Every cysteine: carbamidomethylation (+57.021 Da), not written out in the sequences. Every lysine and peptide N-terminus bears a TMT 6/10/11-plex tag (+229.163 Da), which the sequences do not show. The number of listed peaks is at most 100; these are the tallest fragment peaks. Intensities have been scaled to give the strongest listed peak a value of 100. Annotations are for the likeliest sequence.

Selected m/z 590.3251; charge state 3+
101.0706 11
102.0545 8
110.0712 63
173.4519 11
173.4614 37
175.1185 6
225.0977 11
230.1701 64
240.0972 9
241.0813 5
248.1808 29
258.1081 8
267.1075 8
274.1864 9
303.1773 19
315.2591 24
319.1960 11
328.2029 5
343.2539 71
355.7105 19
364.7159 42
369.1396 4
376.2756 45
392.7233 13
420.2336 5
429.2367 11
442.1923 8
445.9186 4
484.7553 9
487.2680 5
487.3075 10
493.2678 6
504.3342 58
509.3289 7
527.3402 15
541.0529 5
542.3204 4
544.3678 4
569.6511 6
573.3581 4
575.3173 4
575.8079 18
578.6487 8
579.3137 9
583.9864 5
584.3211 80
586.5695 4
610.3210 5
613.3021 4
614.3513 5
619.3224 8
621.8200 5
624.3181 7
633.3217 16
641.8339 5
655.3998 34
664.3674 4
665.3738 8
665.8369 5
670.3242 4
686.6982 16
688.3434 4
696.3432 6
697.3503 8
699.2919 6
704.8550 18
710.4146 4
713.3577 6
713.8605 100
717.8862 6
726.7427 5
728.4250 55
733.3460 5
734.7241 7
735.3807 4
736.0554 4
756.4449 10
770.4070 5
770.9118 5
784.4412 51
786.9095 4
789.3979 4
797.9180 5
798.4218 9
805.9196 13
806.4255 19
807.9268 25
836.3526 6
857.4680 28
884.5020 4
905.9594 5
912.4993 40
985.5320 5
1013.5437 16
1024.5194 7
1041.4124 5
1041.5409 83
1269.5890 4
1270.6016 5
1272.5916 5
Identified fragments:
376.2756: y1 +K
504.3342: y2 +Q
728.4250: y4 +HS
364.7159: y4++
857.4680: y5 +E
429.2367: y5++
985.5320: y6 +Q
493.2678: y6++
621.8200: y8++ +QE
713.8605: y10++ +PS
343.2539: b1 +I
527.3402: b3 +PS
655.3998: b4 +Q
784.4412: b5 +E
912.4993: b6 +Q
1041.5409: b7 +E
633.3217: b9++ +HS
697.3503: b10++ +Q
487.3075: y2-NH3
573.3581: y3-H2O
710.4146: y4-H2O
355.7105: y4-H2O++
420.2336: y5-H2O++
484.7553: y6-NH3++
613.3021: y8-NH3++
704.8550: y10-H2O++
509.3289: b3-H2O
1024.5194: b7-NH3
624.3181: b9-H2O++
688.3434: b10-H2O++
315.2591: a1
756.4449: a5
884.5020: a6
1013.5437: a7
584.3211: prec-H2O+++
225.0977: internal-HS
240.0972: internal-QE-H2O
258.1081: internal-QE
267.1075: internal-EH
442.1923: internal-PSQE
699.2919: internal-PSQEQE
101.0706: imm Q
102.0545: imm E
110.0712: imm H
230.1701: whole tag
Leading candidate: IPSQEQEHSQK (99%)
Elemental formula: C70[13C]8H127N19[15N]2O25 | Monoisotopic mass: 1767.9521 Da | Error: +0.8 ppm | Protein match: Semenogelin-1 (SEMG1, P04279) | Measured neutral mass: 1767.953 Da | Peptide ends: one end was not made by the enzyme | Order not shown by the fragments: P2-S3, H8-S9

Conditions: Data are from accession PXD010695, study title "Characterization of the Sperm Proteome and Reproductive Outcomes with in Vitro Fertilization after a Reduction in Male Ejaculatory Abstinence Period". The sample analysed here came from Homo sapiens. Sample details: material: sperm from semen; clinical group: normal. The sample was digested using trypsin. These are HCD spectra acquired on Orbitrap Fusion.